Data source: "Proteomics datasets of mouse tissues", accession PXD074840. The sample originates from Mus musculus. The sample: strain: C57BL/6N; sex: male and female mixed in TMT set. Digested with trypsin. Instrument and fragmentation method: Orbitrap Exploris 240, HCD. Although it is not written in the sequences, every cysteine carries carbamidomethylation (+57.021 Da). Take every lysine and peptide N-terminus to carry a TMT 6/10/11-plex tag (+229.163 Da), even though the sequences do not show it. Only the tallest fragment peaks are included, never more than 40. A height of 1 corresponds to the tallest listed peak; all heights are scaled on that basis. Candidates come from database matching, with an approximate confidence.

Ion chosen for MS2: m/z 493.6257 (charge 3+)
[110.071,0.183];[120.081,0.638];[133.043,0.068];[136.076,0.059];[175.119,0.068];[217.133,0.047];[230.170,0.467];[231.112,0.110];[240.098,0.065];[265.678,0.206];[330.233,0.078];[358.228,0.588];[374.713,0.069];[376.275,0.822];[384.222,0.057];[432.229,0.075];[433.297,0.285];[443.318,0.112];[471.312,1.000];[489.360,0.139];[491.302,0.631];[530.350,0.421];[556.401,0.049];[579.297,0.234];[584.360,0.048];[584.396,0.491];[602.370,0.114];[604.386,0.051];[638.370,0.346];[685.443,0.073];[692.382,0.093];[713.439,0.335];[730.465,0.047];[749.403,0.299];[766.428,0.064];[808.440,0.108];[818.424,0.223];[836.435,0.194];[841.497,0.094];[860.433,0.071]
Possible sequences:
1. QLLEQFDK 99%
Elemental formula: C62[13C]8H113N13[15N]2O19; Calculated mass: 1477.8546 Da; Mass error: +0.4 ppm; Backbone bonds with an ion: 7 of 7; From protein: 2-hydroxyacyl-CoA lyase 1 (Hacl1, Q9QXE0); Protein positions: 334-341; Protein's organism: Mus musculus; Order not shown by the fragments: none
Annotated peaks:
[110.071,0.183] <unassigned>;[120.081,0.638] <F immonium>;[133.043,0.068] <unassigned>;[136.076,0.059] <unassigned>;[175.119,0.068] <unassigned>;[217.133,0.047] <unassigned>;[230.170,0.467] <tag ion>;[231.112,0.110] <unassigned>;[240.098,0.065] <unassigned>;[265.678,0.206] <unassigned>;[330.233,0.078] <a1>;[358.228,0.588] <b1>;[374.713,0.069] <y4-H2O++>;[376.275,0.822] <y1>;[384.222,0.057] <unassigned>;[432.229,0.075] <unassigned>;[433.297,0.285] <unassigned>;[443.318,0.112] <a2>;[471.312,1.000] <b2>;[489.360,0.139] <unassigned>;[491.302,0.631] <y2>;[530.350,0.421] <unassigned>;[556.401,0.049] <a3>;[579.297,0.234] <unassigned>;[584.360,0.048] <unassigned>;[584.396,0.491] <b3>;[602.370,0.114] <unassigned>;[604.386,0.051] <unassigned>;[638.370,0.346] <y3>;[685.443,0.073] <a4>;[692.382,0.093] <unassigned>;[713.439,0.335] <b4>;[730.465,0.047] <unassigned>;[749.403,0.299] <y4-NH3>;[766.428,0.064] <y4>;[808.440,0.108] <unassigned>;[818.424,0.223] <unassigned>;[836.435,0.194] <unassigned>;[841.497,0.094] <b5>;[860.433,0.071] <unassigned>